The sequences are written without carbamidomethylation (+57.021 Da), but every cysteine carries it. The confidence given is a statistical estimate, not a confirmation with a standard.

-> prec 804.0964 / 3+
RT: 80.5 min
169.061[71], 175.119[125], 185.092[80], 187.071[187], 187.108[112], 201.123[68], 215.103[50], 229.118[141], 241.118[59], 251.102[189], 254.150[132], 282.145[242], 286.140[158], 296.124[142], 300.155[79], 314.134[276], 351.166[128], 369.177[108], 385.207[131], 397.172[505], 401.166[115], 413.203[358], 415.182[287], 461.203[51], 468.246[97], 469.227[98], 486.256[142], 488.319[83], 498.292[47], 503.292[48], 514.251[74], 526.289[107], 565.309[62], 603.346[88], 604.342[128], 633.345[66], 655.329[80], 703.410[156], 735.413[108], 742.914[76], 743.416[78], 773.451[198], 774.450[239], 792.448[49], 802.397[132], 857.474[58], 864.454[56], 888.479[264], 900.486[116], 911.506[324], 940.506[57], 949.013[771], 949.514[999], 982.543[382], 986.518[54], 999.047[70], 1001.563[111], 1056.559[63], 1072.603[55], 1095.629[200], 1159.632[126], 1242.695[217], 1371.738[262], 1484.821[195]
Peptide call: EGLDVPSEVIEFIAHAVTTNIR
ID confidence: 75%
Assigned peaks: y1 = 175.119, y4 = 503.292, y5 = 604.342, y6 = 703.410, y7 = 774.450, y8 = 911.506, y9 = 982.543, y10 = 1095.629, y11 = 1242.695, y12 = 1371.738, y13 = 1484.821, y13(2+) = 742.914, y14(2+) = 792.448, y16(2+) = 900.486, y17(2+) = 949.013, b2 = 187.071, b3 = 300.155, b4 = 415.182, b5 = 514.251, y17-NH3(2+) = 940.506, b2-H2O = 169.061, b3-H2O = 282.145, b4-H2O = 397.172, a5 = 486.256, int PS = 185.092, int DV-CO = 187.108, int VT = 201.123, int DV = 215.103, int LD = 229.118, int GLD = 286.140, int PSE-H2O = 296.124, int PSE = 314.134, int GLDV = 385.207, int VPSE = 413.203, int PSEVI = 526.289, int PSEVIE = 655.329, y13(2+) M+1 = 743.416, y17(2+) M+1 = 949.514

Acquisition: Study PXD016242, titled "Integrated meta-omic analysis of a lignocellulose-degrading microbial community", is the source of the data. Recorded for this sample: organism: SEM1b microbial consortium (Ruminiclostridium thermocellum, Coprothermobacter proteolyticus, Methanothermobacter thermautotrophicus and others); material: cells from culture; medium: spruce cellulose medium; time: 23 h. Digestion was done with trypsin. Fragmentation by HCD; spectra measured on Q Exactive.